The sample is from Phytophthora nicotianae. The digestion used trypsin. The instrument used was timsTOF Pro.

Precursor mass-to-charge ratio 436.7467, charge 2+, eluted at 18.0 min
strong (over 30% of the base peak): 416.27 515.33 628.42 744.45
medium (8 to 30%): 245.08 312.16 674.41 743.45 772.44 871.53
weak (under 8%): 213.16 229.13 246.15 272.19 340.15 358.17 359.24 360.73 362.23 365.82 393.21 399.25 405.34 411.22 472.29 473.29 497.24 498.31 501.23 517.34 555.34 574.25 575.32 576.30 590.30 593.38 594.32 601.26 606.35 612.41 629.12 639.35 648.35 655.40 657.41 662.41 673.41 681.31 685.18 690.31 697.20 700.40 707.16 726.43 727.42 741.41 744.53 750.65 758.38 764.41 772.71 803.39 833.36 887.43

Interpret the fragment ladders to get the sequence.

Converting the precursor at m/z 436.7467 (2+) to neutral mass gives 871.479 Da.

y series, C-terminal end first, starting from the mass of water plus a proton (19.018):
y ion 359.24: +340.22 = a gap that this step does not resolve
y ion 416.27: +57.03 = G
y ion 515.33: +99.06 = V
y ion 628.42: +113.09 = L/I
y ion 743.45: +115.03 = D
From the last y ion up to MH+: 129.04 = E

b ions in order from the N-terminus, measured from a proton (1.007):
b2 245.08: +244.07 = a gap, perhaps D + E, or M(+15.99) + P
b3 358.17: +113.09 = L/I

Partial sequence: EDLVG<gap 340.22>. L is written for L/I.

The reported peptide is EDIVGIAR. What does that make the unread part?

The gap of 340.22 is IAR, calculated 340.222.
Whole peptide: calculated 871.476 Da, measured 871.479.

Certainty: high
Assigned peaks:
mz,ion
359.24,y3
416.27,y4
515.33,y5
628.42,y6
743.45,y7
245.08,b2
358.17,b3
229.13,y2-NH3
399.25,y4-NH3
498.31,y5-NH3
726.43,y7-NH3
340.15,b3-H2O
213.16,int. IV